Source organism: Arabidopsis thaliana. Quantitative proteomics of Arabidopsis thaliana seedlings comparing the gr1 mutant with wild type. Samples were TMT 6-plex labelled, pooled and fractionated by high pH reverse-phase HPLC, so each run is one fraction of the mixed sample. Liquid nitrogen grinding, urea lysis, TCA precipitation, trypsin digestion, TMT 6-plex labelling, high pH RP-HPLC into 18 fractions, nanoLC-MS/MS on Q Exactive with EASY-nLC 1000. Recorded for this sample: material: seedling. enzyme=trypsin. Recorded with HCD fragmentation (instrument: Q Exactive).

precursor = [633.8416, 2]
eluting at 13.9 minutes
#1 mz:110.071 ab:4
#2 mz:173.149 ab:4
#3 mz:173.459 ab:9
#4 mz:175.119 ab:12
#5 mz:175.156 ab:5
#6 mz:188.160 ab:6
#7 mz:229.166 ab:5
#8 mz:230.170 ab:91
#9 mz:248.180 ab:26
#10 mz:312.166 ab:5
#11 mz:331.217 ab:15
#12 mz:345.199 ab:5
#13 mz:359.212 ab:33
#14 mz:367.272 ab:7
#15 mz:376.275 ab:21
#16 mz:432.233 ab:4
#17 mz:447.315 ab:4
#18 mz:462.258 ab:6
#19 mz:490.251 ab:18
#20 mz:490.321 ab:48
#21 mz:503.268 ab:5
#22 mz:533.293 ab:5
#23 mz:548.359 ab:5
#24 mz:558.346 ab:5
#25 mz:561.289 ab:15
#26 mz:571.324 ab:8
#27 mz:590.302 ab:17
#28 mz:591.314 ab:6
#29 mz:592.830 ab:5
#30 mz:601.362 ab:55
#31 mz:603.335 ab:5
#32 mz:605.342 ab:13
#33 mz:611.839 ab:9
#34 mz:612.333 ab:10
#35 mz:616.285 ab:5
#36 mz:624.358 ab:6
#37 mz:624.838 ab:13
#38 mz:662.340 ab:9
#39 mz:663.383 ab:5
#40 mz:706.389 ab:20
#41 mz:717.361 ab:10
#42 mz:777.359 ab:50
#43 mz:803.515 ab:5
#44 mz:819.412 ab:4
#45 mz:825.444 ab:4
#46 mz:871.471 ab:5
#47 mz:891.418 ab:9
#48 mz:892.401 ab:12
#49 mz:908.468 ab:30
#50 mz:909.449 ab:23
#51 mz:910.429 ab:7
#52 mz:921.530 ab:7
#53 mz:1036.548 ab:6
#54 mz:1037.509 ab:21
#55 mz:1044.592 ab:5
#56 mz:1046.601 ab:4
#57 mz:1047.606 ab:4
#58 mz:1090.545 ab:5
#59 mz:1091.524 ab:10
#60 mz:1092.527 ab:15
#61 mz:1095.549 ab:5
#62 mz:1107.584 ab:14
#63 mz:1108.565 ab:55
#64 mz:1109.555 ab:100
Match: [+229.1629]-EMATDNK[+229.1629]
Confidence: secure
Elemental formula: C47[13C]8H93N11[15N]2O18S; Theoretical neutral mass: 1265.6691 Da; Error: -0.4 ppm; Cleavages seen: 6 of 6
Ions assigned:
cleaved tag: 230.170
b5: 777.359
y2: 490.321
b1: 359.212
y6: 908.468
y1: 376.275
y4: 706.389
b2: 490.251
a1: 331.217
b3: 561.289
prec-H2O(2+): 624.838
y3: 605.342
b4: 662.340
b6: 891.418
a2: 462.258
a3: 533.293